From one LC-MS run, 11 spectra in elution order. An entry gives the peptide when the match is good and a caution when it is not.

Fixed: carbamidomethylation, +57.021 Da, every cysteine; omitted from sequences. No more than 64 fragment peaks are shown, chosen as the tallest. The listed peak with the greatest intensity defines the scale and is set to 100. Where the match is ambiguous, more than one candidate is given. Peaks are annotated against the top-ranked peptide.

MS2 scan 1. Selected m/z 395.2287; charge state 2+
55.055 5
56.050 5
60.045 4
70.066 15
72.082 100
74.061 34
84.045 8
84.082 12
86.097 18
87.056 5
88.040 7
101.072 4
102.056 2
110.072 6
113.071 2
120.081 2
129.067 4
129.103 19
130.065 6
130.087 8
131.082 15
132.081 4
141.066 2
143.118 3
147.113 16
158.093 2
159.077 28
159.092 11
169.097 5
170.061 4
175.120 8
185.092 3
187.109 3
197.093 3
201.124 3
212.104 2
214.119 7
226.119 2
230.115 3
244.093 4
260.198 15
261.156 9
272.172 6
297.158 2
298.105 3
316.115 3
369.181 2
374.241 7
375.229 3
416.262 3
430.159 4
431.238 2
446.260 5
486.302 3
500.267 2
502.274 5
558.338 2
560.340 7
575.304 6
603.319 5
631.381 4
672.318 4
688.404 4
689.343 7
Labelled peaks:
| m/z | ion |
|---|---|
| 147.113 | y1 |
| 261.156 | y2 |
| 374.241 | y3 |
| 560.340 | y5 |
| 631.381 | y6 |
| 688.404 | y7 |
| 159.077 | b2 |
| 230.115 | b3 |
| 129.103 | y1-H2O |
| 130.087 | y1-NH3 |
| 141.066 | b2-H2O |
| 212.104 | b3-H2O |
| 74.061 | a1 |
| 131.082 | a2 |
| 101.072 | internal GA-CO |
| 129.067 | internal GA |
| 169.097 | internal SV-H2O |
| 187.109 | internal SV |
| 60.045 | Imm-S |
| 72.082 | Imm-V |
| 84.082 | Imm-K-NH3 |
| 86.097 | Imm-L/I |
| 87.056 | Imm-N |
Top hit: TGASVLNK
Estimated confidence: firm, 99%
Mass error: +4.6 ppm; Explained intensity: 62%; Protein match: ATP-dependent RNA helicase DDX1 (Ddx1, Q91VR5); Observed mass: 788.443 Da

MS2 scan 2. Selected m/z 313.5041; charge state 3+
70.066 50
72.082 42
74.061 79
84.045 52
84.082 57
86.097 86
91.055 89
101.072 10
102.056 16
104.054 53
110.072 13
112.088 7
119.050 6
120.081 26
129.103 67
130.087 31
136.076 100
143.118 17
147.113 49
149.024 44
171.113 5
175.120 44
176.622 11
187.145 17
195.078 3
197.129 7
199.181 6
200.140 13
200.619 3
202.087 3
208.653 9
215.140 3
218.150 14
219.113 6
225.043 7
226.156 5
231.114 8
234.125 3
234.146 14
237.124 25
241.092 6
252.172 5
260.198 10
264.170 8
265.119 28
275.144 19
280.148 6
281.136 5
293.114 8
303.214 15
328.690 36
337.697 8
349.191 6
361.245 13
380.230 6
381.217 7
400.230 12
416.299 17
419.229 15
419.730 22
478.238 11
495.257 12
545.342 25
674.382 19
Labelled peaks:
| m/z | ion |
|---|---|
| 175.120 | y1 |
| 303.214 | y2 |
| 416.299 | y3 |
| 208.653 | y3^2+ |
| 545.342 | y4 |
| 674.382 | y5 |
| 337.697 | y5^2+ |
| 419.229 | y6^2+ |
| 265.119 | b2 |
| 200.140 | y3-NH3^2+ |
| 264.170 | y4-H2O^2+ |
| 328.690 | y5-H2O^2+ |
| 74.061 | a1 |
| 237.124 | a2 |
| 84.045 | Imm-E-H2O |
| 84.082 | Imm-K-NH3 |
| 86.097 | Imm-L/I |
| 102.056 | Imm-E |
| 112.088 | Imm-R-NH3 |
| 136.076 | Imm-Y |
Top hit: TYEELKR
Estimated confidence: firm, 99%
Mass error: +3.8 ppm; Explained intensity: 46%; Protein match: Protein sel-1 homolog 1 (Sel1l, Q9Z2G6); Observed mass: 937.490 Da

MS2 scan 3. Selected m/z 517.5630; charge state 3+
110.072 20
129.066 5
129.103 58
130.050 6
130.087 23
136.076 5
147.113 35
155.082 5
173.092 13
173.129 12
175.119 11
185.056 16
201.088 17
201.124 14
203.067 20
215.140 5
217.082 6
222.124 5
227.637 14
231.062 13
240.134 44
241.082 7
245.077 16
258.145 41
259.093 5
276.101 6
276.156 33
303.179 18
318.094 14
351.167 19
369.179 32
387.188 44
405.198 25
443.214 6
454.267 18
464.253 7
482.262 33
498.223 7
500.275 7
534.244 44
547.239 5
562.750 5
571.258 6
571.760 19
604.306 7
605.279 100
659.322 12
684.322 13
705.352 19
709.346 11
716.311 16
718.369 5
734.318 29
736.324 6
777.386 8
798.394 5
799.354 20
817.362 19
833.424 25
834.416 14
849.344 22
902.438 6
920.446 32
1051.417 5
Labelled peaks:
| m/z | ion |
|---|---|
| 147.113 | y1 |
| 276.156 | y2 |
| 405.198 | y3 |
| 534.244 | y4 |
| 605.279 | y5 |
| 734.318 | y6 |
| 849.344 | y7 |
| 1051.417 | y9 |
| 258.145 | b2 |
| 387.188 | b3 |
| 500.275 | b4 |
| 817.362 | b7 |
| 129.103 | y1-H2O |
| 130.087 | y1-NH3 |
| 716.311 | y6-H2O |
| 240.134 | b2-H2O |
| 369.179 | b3-H2O |
| 482.262 | b4-H2O |
| 684.322 | b6-H2O |
| 799.354 | b7-H2O |
| 173.092 | internal EA-CO |
| 173.129 | internal IS-CO |
| 185.056 | internal SD-H2O |
| 201.088 | internal EA |
| 201.124 | internal IS |
| 203.067 | internal SD |
| 217.082 | internal DE-CO |
| 231.062 | internal DD |
| 241.082 | internal EE-H2O |
| 245.077 | internal DE |
| 259.093 | internal EE |
| 318.094 | internal SDD |
Top hit: EKEISDDEAEEEK
Estimated confidence: firm, 99%
Mass error: +2.6 ppm; Explained intensity: 70%; Protein match: Heat shock protein HSP 90-beta (Hsp90ab1, P11499); Observed mass: 1549.667 Da

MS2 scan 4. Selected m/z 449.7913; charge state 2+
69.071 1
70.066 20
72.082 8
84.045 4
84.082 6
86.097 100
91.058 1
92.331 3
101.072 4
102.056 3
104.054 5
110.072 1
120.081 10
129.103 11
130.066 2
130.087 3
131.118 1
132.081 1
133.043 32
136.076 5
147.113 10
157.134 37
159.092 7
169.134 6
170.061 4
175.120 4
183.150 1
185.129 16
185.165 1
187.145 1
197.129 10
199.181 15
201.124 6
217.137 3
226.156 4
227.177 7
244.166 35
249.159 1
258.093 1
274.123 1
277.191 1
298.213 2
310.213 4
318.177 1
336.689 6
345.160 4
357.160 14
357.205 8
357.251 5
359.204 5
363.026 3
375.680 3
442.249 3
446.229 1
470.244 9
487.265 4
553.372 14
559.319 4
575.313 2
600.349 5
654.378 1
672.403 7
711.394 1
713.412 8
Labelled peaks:
| m/z | ion |
|---|---|
| 147.113 | y1 |
| 318.177 | y3 |
| 559.319 | y5 |
| 672.403 | y6 |
| 227.177 | b2 |
| 129.103 | y1-H2O |
| 130.087 | y1-NH3 |
| 199.181 | a2 |
| 84.045 | Imm-Q-NH3 |
| 84.082 | Imm-K-NH3 |
| 86.097 | Imm-L/I |
| 101.072 | Imm-Q |
Top hit: ILILQGNK
Estimated confidence: firm, 98%
Mass error: +3.7 ppm; Explained intensity: 34%; Protein match: WD repeat-containing protein 3 (Wdr3, Q8BHB4); Observed mass: 897.568 Da

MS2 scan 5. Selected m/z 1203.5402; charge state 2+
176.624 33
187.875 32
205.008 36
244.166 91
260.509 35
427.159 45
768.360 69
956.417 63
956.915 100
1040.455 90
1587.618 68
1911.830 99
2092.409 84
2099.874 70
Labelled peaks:
| m/z | ion |
|---|---|
| 244.166 | y2 |
| 768.360 | y6 |
| 1587.618 | y13 |
| 1911.830 | y16 |
| 956.417 | y16^2+ |
| 1040.455 | y18^2+ |
| 956.915 | y16^2+ iso1 |
Top hit: APGTPAPVQEENDCTAYMETPK
Estimated confidence: tentative, 60%
Observed mass: 2405.066 Da

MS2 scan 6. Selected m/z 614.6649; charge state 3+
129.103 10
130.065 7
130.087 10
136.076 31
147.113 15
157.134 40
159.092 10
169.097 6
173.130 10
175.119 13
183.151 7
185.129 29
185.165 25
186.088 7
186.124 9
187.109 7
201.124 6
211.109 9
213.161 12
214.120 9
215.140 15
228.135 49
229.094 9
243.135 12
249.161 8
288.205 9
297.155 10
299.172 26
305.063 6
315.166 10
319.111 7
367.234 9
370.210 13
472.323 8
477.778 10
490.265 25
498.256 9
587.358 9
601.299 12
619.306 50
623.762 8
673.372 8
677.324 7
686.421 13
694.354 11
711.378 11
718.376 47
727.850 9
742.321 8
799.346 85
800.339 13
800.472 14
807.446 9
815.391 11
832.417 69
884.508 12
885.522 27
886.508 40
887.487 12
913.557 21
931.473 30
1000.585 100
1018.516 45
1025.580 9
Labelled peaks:
| m/z | ion |
|---|---|
| 147.113 | y1 |
| 490.265 | y4 |
| 619.306 | y5 |
| 718.376 | y6 |
| 832.417 | y7 |
| 1018.516 | y9 |
| 185.129 | b2 |
| 299.172 | b3 |
| 370.210 | b4 |
| 711.378 | b7 |
| 129.103 | y1-H2O |
| 130.087 | y1-NH3 |
| 601.299 | y5-H2O |
| 815.391 | y7-NH3 |
| 694.354 | b7-NH3 |
| 157.134 | a2 |
| 297.155 | internal NLS-H2O |
| 315.166 | internal NLS |
Top hit: ALNALNNLSVNVENQTK
Estimated confidence: firm, 99%
Mass error: +4.7 ppm; Explained intensity: 37%; Protein match: Armadillo repeat-containing protein 10 (Armc10, Q9D0L7); Observed mass: 1840.973 Da

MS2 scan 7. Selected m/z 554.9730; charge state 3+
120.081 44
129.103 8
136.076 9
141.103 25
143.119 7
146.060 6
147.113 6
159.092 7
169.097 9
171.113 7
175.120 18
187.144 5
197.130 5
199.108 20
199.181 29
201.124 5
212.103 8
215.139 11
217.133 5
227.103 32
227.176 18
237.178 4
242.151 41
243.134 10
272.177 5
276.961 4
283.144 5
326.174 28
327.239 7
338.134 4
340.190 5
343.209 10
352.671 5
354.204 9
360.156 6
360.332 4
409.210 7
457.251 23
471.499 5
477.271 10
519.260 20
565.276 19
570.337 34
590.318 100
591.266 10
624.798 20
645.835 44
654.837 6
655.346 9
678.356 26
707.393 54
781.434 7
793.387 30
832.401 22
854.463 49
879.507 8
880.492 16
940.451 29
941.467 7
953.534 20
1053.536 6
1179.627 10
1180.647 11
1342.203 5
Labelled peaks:
| m/z | ion |
|---|---|
| 175.120 | y1 |
| 343.209 | y3 |
| 457.251 | y4 |
| 570.337 | y5 |
| 707.393 | y6 |
| 354.204 | y6^2+ |
| 854.463 | y7 |
| 953.534 | y8 |
| 477.271 | y8^2+ |
| 1179.627 | y10 |
| 590.318 | y10^2+ |
| 654.837 | y11^2+ |
| 242.151 | b3 |
| 645.835 | y11-H2O^2+ |
| 143.119 | internal GL-CO |
| 171.113 | internal GL |
| 199.108 | internal EP-CO |
| 199.181 | internal LL-CO |
| 212.103 | internal NP |
| 215.139 | internal LE-CO |
| 227.103 | internal EP |
| 227.176 | internal LL |
| 243.134 | internal LE |
| 326.174 | internal PEV |
| 340.190 | internal LEP |
| 120.081 | Imm-F |
Top hit: AGLLEPEVFHLNPAR
Estimated confidence: firm, 99%
Mass error: +4.9 ppm; Explained intensity: 62%; Protein match: Carnitine O-palmitoyltransferase 2, mitochondrial (Cpt2, P52825); Observed mass: 1661.897 Da
Another precursor seems to contribute: APFDLFENR (2+, m/z 554.78): b2 169.097, y4 565.276, y5 678.356, y6 793.387, y7 940.451

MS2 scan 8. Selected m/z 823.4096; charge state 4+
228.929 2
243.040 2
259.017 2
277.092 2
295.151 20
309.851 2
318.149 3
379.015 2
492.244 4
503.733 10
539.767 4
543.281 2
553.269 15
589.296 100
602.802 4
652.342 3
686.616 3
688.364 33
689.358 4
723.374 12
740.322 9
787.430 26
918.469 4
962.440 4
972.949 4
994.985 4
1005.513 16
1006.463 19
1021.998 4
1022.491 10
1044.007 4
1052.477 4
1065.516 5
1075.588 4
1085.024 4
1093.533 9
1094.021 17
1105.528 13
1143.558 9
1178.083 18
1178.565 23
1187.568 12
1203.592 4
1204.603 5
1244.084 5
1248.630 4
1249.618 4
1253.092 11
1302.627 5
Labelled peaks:
| m/z | ion |
|---|---|
| 492.244 | y4 |
| 589.296 | y5 |
| 295.151 | y5^2+ |
| 688.364 | y6 |
| 787.430 | y7 |
| 918.469 | y8 |
| 1005.513 | y9 |
| 1248.630 | y12 |
| 1044.007 | y20^2+ |
| 1093.533 | y21^2+ |
| 1006.463 | b10 |
| 503.733 | b10^2+ |
| 1105.528 | b11 |
| 553.269 | b11^2+ |
| 1204.603 | b12 |
| 602.802 | b12^2+ |
| 652.342 | b13^2+ |
| 1021.998 | b20^2+ |
| 1065.516 | b21^2+ |
| 1094.021 | b22^2+ |
| 1143.558 | b23^2+ |
| 1187.568 | b12-NH3 |
| 1085.024 | b22-H2O^2+ |
| 1178.083 | b24-H2O^2+ |
| 1178.565 | b24-NH3^2+ |
| 1244.084 | b25-NH3^2+ |
| 318.149 | internal VSM |
Top hit: VAPQHASADEVVVSEAESHVSGVSMVVPSTER
Estimated confidence: good, 90%
Mass error: +6.3 ppm; Explained intensity: 80%; Protein match: Deoxynucleotidyltransferase terminal-interacting protein 2 (Dnttip2, Q8R2M2); Observed mass: 3289.609 Da

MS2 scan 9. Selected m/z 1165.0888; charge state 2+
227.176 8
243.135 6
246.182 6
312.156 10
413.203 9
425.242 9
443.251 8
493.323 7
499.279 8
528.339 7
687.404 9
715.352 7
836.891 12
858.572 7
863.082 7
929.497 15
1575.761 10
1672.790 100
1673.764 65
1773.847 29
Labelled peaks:
| m/z | ion |
|---|---|
| 246.182 | y2 |
| 687.404 | y6 |
| 929.497 | y8 |
| 1672.790 | y14 |
| 836.891 | y14^2+ |
| 1773.847 | y15 |
| 227.176 | b2 |
| 443.251 | b4 |
| 425.242 | b4-H2O |
| 243.135 | internal LE |
Top hit: LLESLTPLCEEDNQAQEIVK
Estimated confidence: good, 90%
Mass error: +4.8 ppm; Explained intensity: 60%; Protein match: Inositol 1,4,5-triphosphate receptor associated 2 (Irag2, Q60664); Observed mass: 2328.163 Da

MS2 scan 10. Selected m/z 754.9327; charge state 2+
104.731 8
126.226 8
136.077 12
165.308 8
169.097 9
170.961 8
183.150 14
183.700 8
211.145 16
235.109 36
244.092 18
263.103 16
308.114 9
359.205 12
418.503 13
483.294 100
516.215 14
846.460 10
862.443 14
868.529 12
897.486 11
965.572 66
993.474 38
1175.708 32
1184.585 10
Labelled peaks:
| m/z | ion |
|---|---|
| 868.529 | y8 |
| 965.572 | y9 |
| 483.294 | y9^2+ |
| 1175.708 | y11 |
| 263.103 | b2 |
| 235.109 | a2 |
| 169.097 | internal AP |
| 183.150 | internal PL-CO |
| 211.145 | internal PL |
Top hit: DFAPLPPEVLAALR
Estimated confidence: good, 90%
Mass error: +7.3 ppm; Explained intensity: 60%; Protein match: Origin recognition complex subunit 1 (Orc1, Q9Z1N2); Observed mass: 1507.851 Da

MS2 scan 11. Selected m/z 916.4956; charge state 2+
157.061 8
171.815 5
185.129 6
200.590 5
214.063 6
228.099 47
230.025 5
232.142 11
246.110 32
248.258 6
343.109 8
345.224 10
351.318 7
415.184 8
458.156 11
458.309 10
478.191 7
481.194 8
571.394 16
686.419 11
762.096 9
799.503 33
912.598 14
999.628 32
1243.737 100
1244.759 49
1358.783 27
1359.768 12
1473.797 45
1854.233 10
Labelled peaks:
| m/z | ion |
|---|---|
| 232.142 | y2 |
| 345.224 | y3 |
| 458.309 | y4 |
| 571.394 | y5 |
| 686.419 | y6 |
| 799.503 | y7 |
| 912.598 | y8 |
| 999.628 | y9 |
| 1243.737 | y11 |
| 1358.783 | y12 |
| 1473.797 | y13 |
| 246.110 | b3 |
| 157.061 | b2-H2O |
| 228.099 | b3-H2O |
| 185.129 | internal AL |
| 415.184 | internal ALDD |
Top hit: SSALDDPFSILDLLLGR
Estimated confidence: firm, 99%
Mass error: +2.1 ppm; Explained intensity: 73%; Protein match: HCLS1-associated protein X-1 (Hax1, O35387); Observed mass: 1830.977 Da

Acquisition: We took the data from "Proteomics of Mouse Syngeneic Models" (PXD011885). Sample species: Mus musculus. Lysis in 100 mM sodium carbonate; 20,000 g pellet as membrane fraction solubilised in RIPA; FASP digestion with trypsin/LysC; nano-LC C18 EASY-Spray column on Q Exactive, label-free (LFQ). The sample: strain: EL4; tumor type: T cell lymphoma; extract: membrane-enriched fraction. The digestion used trypsin. Fragmentation by HCD; spectra measured on Q Exactive.